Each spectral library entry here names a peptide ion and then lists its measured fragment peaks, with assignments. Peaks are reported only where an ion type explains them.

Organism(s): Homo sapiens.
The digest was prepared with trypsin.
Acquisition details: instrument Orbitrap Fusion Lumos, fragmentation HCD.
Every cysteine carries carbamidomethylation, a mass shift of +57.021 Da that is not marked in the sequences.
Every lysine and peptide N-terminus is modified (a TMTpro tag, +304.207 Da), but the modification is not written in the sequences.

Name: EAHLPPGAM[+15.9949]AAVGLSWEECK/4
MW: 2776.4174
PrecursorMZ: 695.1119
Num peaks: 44
110.071 4 imm(H)
159.092 86 imm(W)
241.082 7 internal EE-H2O
246.124 13 internal SW-CO
259.093 5 internal EE
274.119 14 internal SW
305.215 11 tag ion
306.179 25 y2++
316.129 6 internal WE
321.681 11 b3++
323.172 6 internal PPGA
378.222 6 b4++
403.161 5 internal SWE
426.749 5 b5++
434.257 6 b1+
451.320 88 y1+
470.207 5 internal PPGAM[+15.9949]
503.785 4 b7++
505.294 8 b2+
539.305 13 b8++
541.244 10 internal PPGAM[+15.9949]A
611.350 82 y2+
612.822 37 b9++
614.357 7 a3+
642.353 47 b3+
648.340 57 b10++
683.859 82 b11++
722.382 14 y3-H2O+
727.441 10 a4+
733.393 45 b12++
737.422 11 b4-H2O+
740.393 66 y3+
755.437 100 b4+
761.903 67 b13++
818.445 11 b14++
818.946 14 b14++ isotope
851.424 14 y4-H2O+
852.491 5 b5+
852.955 27 b15-H2O++
861.961 11 b15++
862.462 14 b15++ isotope
869.435 37 y4+
1055.514 9 y5+
1142.544 4 y6+
Probability: 99%

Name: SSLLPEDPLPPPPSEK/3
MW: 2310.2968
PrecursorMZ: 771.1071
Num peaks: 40
167.118 7 internal PP-CO
185.092 4 internal PS
195.113 10 internal PP
227.102 3 internal PE
305.214 11 tag ion
324.119 3 internal PED-H2O
342.129 25 internal PED
382.727 20 y4++
392.246 5 b1+
431.254 71 y5++
439.182 4 internal PEDP
451.320 34 y1+
461.268 3 b2-H2O+
479.279 11 b2+
479.780 49 y6++
528.306 63 y7++
528.808 83 y7++ isotope
552.265 3 internal PEDPL
564.367 8 a3+
574.352 4 b3-H2O+
580.361 7 y2+
592.362 43 b3+
667.394 13 y3+
677.452 7 a4+
687.433 3 b4-H2O+
705.446 100 b4+
764.447 28 y4+
795.416 6 y12-NH3++
861.499 55 y5+
931.540 8 b6+
958.551 21 y6+
1028.556 3 b7-H2O+
1046.567 31 b7+
1047.570 35 b7+ isotope
1055.603 15 y7+
1056.607 16 y7+ isotope
1143.618 5 b8+
1228.710 4 a9+
1229.711 5 a9+ isotope
1256.703 10 b9+
Probability: 99%